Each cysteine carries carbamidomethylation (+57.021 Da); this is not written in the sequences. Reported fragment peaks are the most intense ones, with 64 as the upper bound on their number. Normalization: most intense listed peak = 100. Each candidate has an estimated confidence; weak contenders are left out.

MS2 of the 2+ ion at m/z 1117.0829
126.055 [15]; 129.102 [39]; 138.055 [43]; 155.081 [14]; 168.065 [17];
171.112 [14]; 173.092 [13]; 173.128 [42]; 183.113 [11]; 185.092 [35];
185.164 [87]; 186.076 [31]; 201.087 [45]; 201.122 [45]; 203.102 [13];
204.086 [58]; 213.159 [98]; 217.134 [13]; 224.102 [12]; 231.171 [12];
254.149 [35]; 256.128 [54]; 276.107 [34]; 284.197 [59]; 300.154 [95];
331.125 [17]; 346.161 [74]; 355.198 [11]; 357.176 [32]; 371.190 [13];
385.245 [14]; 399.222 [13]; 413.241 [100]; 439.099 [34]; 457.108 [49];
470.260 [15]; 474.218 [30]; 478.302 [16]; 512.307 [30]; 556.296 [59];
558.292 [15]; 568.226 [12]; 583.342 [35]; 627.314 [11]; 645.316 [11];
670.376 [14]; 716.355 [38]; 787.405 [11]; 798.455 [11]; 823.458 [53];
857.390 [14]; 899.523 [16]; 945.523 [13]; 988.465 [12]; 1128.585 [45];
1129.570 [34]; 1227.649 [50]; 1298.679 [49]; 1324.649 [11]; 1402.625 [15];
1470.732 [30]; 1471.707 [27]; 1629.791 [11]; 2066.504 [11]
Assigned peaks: 185.16 a2; 213.16 b2; 231.17 y2; 284.20 b3; 300.15 internal VAE; 331.13 internal TND; 371.19 internal AEVA; 385.25 y4-H2O; 399.22 internal VAEV; 413.24 b4; 512.31 b5; 556.30 b11-NH3++; 583.34 b6; 670.38 b7; 899.52 b9; 1128.59 b11; 1227.65 b12; 1298.68 b13; 1470.73 b15
Ranked matches: {"LVAEVASKTNDVAGDGTTTATVL": 0.99}
Mods: none; Molecular formula: C94H161N25O37; Calculated monoisotopic mass: 2232.1485 Da; Explained intensity: 42%; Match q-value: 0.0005; Precursor neutral mass: 2232.151 Da; Stretches of unproven order: L1-V2, K8-T9, N10-D11, G14-D15, G16-T21, V22-L23

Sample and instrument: Organism(s): Bacillus subtilis subsp. subtilis str. 168. Conditions of this sample: strain: 168 trp+; material: cells (intracellular proteins); extract: Lys-C digest; method: Q Exactive, HCD. Spectra were acquired by HCD fragmentation.